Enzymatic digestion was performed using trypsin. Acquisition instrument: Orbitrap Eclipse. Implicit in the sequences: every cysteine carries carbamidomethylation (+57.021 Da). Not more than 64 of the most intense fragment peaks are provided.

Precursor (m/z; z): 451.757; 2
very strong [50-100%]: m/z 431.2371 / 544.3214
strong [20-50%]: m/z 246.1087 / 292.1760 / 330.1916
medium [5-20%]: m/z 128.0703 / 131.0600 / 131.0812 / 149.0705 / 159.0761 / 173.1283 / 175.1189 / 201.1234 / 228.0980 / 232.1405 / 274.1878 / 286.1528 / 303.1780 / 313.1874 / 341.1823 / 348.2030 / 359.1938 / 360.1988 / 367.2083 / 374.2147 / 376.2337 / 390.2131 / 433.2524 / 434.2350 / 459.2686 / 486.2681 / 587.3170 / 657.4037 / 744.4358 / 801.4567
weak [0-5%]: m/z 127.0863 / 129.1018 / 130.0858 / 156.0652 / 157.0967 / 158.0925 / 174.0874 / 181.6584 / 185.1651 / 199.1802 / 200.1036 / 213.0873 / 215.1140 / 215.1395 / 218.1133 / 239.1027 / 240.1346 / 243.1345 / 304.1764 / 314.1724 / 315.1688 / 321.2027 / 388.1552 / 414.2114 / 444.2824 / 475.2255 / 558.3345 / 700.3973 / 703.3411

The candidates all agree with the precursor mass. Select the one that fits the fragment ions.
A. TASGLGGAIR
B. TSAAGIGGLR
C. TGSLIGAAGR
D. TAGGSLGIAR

C (TGSLIGAAGR).

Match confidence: 99%
Ion assignments:
* 131.0812 = a2
* 158.0925 = y1-NH3
* 159.0761 = b2
* 173.1283 = internal SL-CO
* 175.1189 = y1
* 200.1036 = internal GAA
* 201.1234 = internal SL
* 215.1140 = y2-NH3
* 218.1133 = a3
* 228.0980 = b3-H2O
* 232.1405 = y2
* 246.1087 = b3
* 286.1528 = y3-NH3
* 303.1780 = y3
* 313.1874 = internal IGAA
* 341.1823 = b4-H2O
* 359.1938 = b4
* 374.2147 = y4
* 414.2114 = y5-NH3
* 431.2371 = y5
* 544.3214 = y6
* 657.4037 = y7
* 744.4358 = y8
* 801.4567 = y9
Further peaks fit a co-eluting peptide: NSLTPDVR [z=2] - y2 274.1878, b3 315.1688, y4 486.2681, y5 587.3170, y6 700.3973